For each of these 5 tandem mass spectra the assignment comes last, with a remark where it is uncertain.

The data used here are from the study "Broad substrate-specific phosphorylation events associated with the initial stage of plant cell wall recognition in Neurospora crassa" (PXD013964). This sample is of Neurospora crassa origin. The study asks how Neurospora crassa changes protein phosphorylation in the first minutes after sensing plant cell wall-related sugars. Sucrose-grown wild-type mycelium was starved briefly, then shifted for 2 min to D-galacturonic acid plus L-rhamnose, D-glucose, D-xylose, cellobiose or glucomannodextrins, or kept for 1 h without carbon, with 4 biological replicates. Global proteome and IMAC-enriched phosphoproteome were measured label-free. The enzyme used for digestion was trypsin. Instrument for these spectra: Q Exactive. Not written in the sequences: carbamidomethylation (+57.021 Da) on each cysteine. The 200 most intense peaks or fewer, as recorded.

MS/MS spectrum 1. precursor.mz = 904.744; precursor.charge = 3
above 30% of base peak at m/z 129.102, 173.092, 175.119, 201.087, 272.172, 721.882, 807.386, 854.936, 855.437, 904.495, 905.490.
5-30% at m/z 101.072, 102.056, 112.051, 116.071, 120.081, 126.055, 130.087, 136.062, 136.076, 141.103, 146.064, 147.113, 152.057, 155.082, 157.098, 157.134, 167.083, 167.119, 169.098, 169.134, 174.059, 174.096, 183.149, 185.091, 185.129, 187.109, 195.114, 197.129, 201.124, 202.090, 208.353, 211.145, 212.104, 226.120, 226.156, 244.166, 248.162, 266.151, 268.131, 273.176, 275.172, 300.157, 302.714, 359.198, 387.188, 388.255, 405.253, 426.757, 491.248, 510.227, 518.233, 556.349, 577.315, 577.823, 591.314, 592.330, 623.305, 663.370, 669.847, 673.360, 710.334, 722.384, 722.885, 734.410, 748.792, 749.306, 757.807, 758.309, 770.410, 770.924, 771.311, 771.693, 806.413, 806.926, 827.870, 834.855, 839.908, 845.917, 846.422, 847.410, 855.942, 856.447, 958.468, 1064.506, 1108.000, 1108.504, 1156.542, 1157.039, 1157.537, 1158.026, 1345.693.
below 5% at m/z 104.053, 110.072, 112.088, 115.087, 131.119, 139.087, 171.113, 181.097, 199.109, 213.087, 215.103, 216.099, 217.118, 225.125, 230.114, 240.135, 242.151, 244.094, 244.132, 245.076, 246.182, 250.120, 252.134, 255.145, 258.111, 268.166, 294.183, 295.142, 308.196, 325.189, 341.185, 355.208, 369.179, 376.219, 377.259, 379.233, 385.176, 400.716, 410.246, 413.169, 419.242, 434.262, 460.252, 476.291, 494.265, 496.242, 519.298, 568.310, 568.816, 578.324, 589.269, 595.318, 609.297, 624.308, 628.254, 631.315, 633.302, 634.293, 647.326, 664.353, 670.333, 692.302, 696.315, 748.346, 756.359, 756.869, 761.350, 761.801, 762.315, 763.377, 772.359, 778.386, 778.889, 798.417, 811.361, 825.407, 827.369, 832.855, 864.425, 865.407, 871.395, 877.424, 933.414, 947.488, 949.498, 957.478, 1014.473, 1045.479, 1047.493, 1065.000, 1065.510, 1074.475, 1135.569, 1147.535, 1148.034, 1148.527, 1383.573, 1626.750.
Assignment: DVDT[+79.9663]PLSS[+79.9663]PVPPPLADNTAASASTVK at M+2 - moderate
Ion assignments: 147.11 is y1 | 246.18 is y2 | 434.26 is y4 | 592.33 is y6 | 663.37 is y7 | 734.41 is y8 | 949.50 is y10 | 1064.51 is y11 | 1135.57 is y12 | 1345.69 is y14 | 673.36 is y14++ | 721.88 is y15++ | 770.41 is y16++ | 215.10 is b2 | 129.10 is y1-H2O | 130.09 is y1-NH3 | 359.20 is y8-NH3++ | 1047.49 is y11-NH3 | 664.35 is y14-H2O++ | 413.17 is b4-H3PO4 | 510.23 is b5-H3PO4 | 623.31 is b6-H3PO4 | 710.33 is b7-H3PO4 | 187.11 is a2 | 624.31 is b6-H3PO4 M+1 | 722.38 is y15++ M+1 | 722.89 is y15++ M+2 | 1065.51 is y11 M+1

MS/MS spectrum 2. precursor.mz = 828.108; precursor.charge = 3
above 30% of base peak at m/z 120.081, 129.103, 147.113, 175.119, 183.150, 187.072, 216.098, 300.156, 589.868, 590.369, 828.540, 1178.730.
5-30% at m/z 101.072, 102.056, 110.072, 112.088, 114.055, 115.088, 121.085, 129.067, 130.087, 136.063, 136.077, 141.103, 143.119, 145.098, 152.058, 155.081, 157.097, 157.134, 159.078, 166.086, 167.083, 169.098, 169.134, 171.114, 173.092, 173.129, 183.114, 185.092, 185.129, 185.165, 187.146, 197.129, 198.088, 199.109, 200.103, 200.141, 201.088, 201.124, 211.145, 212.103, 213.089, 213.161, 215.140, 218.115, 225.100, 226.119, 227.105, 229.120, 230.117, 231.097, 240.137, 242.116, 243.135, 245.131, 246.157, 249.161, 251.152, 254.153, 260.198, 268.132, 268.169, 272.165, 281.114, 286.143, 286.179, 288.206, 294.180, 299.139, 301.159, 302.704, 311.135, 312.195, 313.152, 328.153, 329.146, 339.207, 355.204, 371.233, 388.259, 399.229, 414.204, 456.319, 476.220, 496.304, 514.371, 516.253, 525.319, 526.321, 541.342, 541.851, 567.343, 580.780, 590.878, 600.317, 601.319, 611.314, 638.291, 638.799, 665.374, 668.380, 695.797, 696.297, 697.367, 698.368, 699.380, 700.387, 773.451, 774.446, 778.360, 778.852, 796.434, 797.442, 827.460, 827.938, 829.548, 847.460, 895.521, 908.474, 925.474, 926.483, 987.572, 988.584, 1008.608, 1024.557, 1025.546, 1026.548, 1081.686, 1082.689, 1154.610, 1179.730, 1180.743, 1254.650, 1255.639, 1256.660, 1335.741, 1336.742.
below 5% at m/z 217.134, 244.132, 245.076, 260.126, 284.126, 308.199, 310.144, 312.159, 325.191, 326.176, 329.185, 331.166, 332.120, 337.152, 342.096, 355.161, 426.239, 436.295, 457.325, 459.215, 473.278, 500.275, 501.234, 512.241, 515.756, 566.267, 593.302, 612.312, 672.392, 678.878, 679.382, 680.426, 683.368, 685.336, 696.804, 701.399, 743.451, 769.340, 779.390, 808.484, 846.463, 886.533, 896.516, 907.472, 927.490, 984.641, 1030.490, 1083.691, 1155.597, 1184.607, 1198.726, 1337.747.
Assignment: IATASPSTQSTTPETLSQIAHLAR at M+1 - high
Ion assignments: 175.12 is y1 | 246.16 is y2 | 496.30 is y4 | 567.34 is y5 | 680.43 is y6 | 808.48 is y7 | 895.52 is y8 | 1008.61 is y9 | 1335.74 is y12 | 668.38 is y12++ | 1184.61 is y23++ | 185.13 is b2 | 286.18 is b3 | 268.17 is b3-H2O | 339.21 is b4-H2O | 426.24 is b5-H2O | 157.13 is a2 | 101.07 is imm Q | 102.06 is imm E | 110.07 is imm H | 112.09 is imm R-NH3 | 1336.74 is y12 M+1 | 1337.75 is y12 M+2

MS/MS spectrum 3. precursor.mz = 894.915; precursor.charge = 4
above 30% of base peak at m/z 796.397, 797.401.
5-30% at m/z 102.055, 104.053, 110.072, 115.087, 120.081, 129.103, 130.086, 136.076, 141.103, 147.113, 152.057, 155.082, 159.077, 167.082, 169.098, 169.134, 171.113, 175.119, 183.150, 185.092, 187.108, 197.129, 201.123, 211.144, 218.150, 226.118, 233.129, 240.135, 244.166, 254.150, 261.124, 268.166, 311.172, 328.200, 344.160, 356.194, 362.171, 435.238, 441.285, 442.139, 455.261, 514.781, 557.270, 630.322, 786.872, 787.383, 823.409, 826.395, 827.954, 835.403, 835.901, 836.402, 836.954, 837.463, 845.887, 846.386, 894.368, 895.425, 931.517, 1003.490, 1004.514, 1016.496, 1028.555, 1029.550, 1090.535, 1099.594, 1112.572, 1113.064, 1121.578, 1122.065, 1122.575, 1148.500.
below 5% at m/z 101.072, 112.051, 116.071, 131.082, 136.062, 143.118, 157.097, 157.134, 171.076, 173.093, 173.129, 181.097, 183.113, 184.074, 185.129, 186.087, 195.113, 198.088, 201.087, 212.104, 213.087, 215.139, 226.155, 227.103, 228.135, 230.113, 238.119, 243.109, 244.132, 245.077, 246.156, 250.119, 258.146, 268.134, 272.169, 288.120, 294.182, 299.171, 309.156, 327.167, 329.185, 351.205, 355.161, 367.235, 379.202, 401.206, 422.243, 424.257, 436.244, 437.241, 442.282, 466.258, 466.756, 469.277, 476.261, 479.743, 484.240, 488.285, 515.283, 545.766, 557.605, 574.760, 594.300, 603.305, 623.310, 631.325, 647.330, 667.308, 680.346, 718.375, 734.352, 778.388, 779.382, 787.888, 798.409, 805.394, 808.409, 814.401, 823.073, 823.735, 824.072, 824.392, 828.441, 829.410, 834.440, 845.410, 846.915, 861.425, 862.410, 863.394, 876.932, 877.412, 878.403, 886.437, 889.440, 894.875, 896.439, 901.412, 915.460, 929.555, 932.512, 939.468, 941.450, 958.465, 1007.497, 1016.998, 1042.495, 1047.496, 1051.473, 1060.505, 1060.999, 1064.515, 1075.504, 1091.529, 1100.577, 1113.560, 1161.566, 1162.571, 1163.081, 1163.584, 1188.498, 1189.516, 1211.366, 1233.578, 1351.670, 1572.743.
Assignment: DKES[+79.9663]PQPSPAAPVAPVTADTSM[+15.9949]SDAPPPSSKPYR at M+2 - low / DKESPQPS[+79.9663]PAAPVAPVTADTSM[+15.9949]SDAPPPSSKPYR at M+2 - very low
These differ only in where the modification sits.
Ion assignments (top candidate): 175.12 is y1 | 435.24 is y3 | 834.44 is y7 | 466.26 is y8++ | 311.17 is y8+++ | 1028.56 is y9 | 514.78 is y9++ | 1099.59 is y10 | 1060.51 is y20++ | 796.40 is y23+++ | 244.13 is b2 | 1188.50 is b11 | 826.40 is b16++ | 226.12 is b2-H2O | 227.10 is b2-NH3 | 355.16 is b3-H2O | 667.31 is b6-H3PO4 | 1090.54 is b11-H3PO4 | 545.77 is b11-H3PO4++ | 240.14 is internal PAA | 268.17 is internal APV | 288.12 is internal TAD | 327.17 is internal SPAA | 367.24 is internal VAPV | 379.20 is internal PPPS | 484.24 is internal PVTAD | 101.07 is imm Q | 102.06 is imm E | 104.05 is imm M | 136.08 is imm Y | 436.24 is y3 M+1 | 466.76 is y8++ M+1 | 515.28 is y9++ M+1 | 1029.55 is y9 M+1 | 1061.00 is y20++ M+1 | 1091.53 is b11-H3PO4 M+1

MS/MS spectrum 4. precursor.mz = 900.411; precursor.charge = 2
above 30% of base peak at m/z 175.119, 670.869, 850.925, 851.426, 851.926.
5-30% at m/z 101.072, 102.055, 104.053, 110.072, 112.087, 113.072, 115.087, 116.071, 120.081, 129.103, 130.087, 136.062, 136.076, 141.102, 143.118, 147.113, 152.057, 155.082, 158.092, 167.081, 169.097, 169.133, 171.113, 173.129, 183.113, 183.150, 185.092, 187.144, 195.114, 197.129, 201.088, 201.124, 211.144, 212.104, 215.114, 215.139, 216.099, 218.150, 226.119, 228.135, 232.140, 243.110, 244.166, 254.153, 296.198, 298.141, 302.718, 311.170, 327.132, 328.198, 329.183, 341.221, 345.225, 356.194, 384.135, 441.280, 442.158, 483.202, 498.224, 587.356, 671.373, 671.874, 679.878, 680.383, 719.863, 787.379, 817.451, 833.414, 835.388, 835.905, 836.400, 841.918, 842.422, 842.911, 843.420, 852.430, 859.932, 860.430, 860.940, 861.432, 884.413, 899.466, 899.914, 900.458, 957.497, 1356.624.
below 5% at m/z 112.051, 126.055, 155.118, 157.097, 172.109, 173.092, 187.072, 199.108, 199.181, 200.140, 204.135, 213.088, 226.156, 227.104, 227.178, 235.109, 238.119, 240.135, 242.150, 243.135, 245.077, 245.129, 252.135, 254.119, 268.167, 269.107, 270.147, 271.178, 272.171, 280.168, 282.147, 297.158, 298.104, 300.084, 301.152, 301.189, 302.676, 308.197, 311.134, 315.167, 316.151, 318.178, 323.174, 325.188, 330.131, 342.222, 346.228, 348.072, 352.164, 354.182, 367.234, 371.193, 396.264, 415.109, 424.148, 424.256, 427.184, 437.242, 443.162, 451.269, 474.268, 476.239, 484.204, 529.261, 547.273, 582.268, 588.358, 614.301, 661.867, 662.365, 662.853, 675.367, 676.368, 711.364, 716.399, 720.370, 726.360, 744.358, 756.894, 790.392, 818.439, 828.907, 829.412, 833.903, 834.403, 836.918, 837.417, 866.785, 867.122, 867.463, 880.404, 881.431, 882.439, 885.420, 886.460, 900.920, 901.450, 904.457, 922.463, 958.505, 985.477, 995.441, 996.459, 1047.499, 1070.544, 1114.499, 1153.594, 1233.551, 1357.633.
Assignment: GMGDGLGRAS[+79.9663]TELELGR at M+1 - high / GMGDGLGRAST[+79.9663]ELELGR at M+1 - very low
These differ only in where the modification sits.
Ion assignments (top candidate): 175.12 is y1 | 232.14 is y2 | 345.23 is y3 | 474.27 is y4 | 587.36 is y5 | 716.40 is y6 | 817.45 is y7 | 719.86 is y13++ | 744.36 is b8 | 158.09 is y1-NH3 | 215.11 is y2-NH3 | 328.20 is y3-NH3 | 886.46 is y8-H3PO4 | 957.50 is y9-H3PO4 | 670.87 is y13-H3PO4++ | 756.89 is y15-H3PO4++ | 884.41 is b10-H3PO4 | 1114.50 is b12-H3PO4 | 614.30 is b13-H3PO4++ | 1356.62 is b14-H3PO4 | 850.93 is parent-H3PO4++ | 899.91 is parent++ | 228.14 is internal GLG | 102.06 is imm E | 104.05 is imm M | 112.09 is imm R-NH3 | 346.23 is y3 M+1 | 588.36 is y5 M+1 | 671.37 is y13-H3PO4++ M+1 | 671.87 is y13-H3PO4++ M+2 | 720.37 is y13++ M+1 | 851.43 is parent-H3PO4++ M+1 | 851.93 is parent-H3PO4++ M+2 | 852.43 is parent-H3PO4++ M+3 | 885.42 is b10-H3PO4 M+1 | 958.51 is y9-H3PO4 M+1 | 1357.63 is b14-H3PO4 M+1

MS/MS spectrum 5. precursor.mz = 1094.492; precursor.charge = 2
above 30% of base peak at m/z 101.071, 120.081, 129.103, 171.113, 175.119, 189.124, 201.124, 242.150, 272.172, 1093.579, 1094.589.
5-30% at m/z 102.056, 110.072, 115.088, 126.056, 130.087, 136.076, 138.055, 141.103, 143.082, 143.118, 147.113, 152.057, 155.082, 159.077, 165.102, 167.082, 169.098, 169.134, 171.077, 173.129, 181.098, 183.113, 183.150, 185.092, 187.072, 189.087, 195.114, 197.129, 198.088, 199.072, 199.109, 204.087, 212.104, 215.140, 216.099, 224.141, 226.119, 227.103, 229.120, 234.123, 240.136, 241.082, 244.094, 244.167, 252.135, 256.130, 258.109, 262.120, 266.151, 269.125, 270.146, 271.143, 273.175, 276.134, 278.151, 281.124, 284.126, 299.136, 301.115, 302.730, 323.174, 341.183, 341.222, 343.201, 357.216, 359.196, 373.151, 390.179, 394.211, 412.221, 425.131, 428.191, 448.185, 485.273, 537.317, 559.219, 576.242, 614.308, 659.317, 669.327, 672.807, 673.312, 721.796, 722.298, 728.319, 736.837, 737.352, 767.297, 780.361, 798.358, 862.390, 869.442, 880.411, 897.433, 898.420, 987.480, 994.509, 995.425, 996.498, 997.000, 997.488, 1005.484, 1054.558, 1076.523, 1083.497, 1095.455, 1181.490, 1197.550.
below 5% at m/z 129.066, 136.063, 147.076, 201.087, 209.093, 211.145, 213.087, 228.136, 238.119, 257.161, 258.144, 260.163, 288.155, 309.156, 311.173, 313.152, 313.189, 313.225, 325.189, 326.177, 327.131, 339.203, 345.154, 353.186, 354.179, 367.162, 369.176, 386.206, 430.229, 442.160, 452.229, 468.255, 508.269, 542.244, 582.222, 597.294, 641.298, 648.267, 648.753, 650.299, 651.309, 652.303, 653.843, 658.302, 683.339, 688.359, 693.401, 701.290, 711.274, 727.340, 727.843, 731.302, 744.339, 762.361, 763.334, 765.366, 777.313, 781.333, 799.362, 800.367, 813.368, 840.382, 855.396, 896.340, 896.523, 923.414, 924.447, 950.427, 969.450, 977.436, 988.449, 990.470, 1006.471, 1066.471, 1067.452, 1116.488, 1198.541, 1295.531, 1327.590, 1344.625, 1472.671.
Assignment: DIKQES[+79.9663]DVGENFQSTVAAVA - very high
Ion assignments: 189.12 is y2 | 260.16 is y3 | 229.12 is b2 | 357.22 is b3 | 485.27 is b4 | 896.34 is b7 | 1295.53 is b11 | 648.27 is b11++ | 721.80 is b12++ | 171.11 is y2-H2O | 242.15 is y3-H2O | 313.19 is y4-H2O | 339.20 is b3-H2O | 597.29 is b5-NH3 | 683.34 is b6-H3PO4 | 798.36 is b7-H3PO4 | 897.43 is b8-H3PO4 | 1083.50 is b10-H3PO4 | 1197.55 is b11-H3PO4 | 672.81 is b12-H3PO4++ | 1472.67 is b13-H3PO4 | 736.84 is b13-H3PO4++ | 777.31 is b13-NH3++ | 780.36 is b14-H3PO4++ | 880.41 is b16-H3PO4++ | 201.12 is a2 | 101.07 is imm Q | 102.06 is imm E | 120.08 is imm F | 673.31 is b12-H3PO4++ M+1 | 722.30 is b12++ M+1 | 799.36 is b7-H3PO4 M+1 | 800.37 is b7-H3PO4 M+2